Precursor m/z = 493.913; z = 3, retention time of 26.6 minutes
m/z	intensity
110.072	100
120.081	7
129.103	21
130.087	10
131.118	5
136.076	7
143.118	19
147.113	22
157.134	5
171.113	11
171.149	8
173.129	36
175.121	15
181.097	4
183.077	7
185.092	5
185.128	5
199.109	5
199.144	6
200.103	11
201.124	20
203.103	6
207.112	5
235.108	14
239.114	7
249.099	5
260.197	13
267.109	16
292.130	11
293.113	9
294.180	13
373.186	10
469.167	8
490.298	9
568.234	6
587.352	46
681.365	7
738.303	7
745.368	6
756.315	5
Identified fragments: y1 = 175.12; y4 = 490.30; y5 = 587.35; y5^2 = 294.18; b2 = 267.11; b4 = 469.17; b5 = 568.23; b7 = 756.32; b2-H2O = 249.10; b7-H2O = 738.30; a2 = 239.11; int. PT-CO = 171.11; int. VT-CO = 173.13; int. PT-H2O = 181.10; int. PT = 199.11; int. VT = 201.12; immonium H = 110.07
Top candidate: HESDVTSHPTITR [confident, 99%]
Modified residues: none
Chemical formula: C61H98N20O23
Intensity explained: 59%
From protein: LisH domain-containing protein (CELE_F46B6.5, H2L2B2)
Taxon: Caenorhabditis elegans
Order not shown by the fragments: H1-E2, S3-D4, T6-S7, T10-T12

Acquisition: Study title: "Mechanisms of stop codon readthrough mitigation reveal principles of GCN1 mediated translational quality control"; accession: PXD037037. The study covers Caenorhabditis elegans and Homo sapiens. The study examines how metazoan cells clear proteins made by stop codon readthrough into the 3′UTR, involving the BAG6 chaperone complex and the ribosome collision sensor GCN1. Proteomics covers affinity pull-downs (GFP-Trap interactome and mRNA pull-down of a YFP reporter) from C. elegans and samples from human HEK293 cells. Digestion of the proteins employed trypsin. Spectra from Q Exactive HF, fragmentation method HCD.